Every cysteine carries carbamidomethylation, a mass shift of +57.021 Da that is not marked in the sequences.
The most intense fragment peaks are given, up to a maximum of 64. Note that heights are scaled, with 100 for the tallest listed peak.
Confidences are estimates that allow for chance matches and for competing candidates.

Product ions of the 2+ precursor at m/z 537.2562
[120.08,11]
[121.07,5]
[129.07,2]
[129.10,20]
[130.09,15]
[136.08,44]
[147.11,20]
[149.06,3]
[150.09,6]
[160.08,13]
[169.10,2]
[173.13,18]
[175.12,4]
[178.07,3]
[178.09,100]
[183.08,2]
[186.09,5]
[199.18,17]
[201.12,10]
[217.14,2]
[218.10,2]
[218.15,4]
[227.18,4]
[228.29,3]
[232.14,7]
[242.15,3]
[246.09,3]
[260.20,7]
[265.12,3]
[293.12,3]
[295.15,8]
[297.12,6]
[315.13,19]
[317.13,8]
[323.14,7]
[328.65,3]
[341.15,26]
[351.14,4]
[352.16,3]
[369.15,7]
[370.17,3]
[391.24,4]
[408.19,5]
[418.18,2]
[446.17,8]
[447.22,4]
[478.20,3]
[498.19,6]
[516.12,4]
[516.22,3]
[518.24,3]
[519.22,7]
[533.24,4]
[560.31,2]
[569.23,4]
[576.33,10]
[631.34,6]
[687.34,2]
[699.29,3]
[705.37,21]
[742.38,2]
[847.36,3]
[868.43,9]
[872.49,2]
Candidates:
#1 [Acetyl]-YYEANMIK (0.85)
Mods: acetylation on the N-terminus | Calculated monoisotopic mass: 1072.4899 Da | Matched intensity: 65% | Backbone bonds with an ion: 7 of 7 | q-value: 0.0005 | Neutral mass: 1072.498 Da
Interpreted peaks: 129.10 = y1-H2O | 130.09 = y1-NH3 | 136.08 = imm(Y) | 147.11 = y1 | 178.09 = a1 | 186.09 = internal AN | 218.10 = internal NM-CO | 246.09 = internal NM | 260.20 = y2 | 265.12 = internal YE-CO | 293.12 = internal YE | 297.12 = internal EAN-H2O | 315.13 = internal EAN | 317.13 = internal ANM | 341.15 = a2 | 351.14 = b2-H2O | 369.15 = b2 | 391.24 = y3 | 446.17 = internal EANM | 478.20 = internal YEAN | 498.19 = b3 | 569.23 = b4 | 576.33 = y5 | 705.37 = y6 | 868.43 = y7

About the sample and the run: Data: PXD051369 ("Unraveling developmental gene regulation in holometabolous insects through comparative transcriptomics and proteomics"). Sample origin: Bombyx mori. The sample: material: whole animal; time: egg, freshly laid (white); stage: egg. The peptides result from digestion with trypsin. Measured on Orbitrap Exploris 480 (HCD).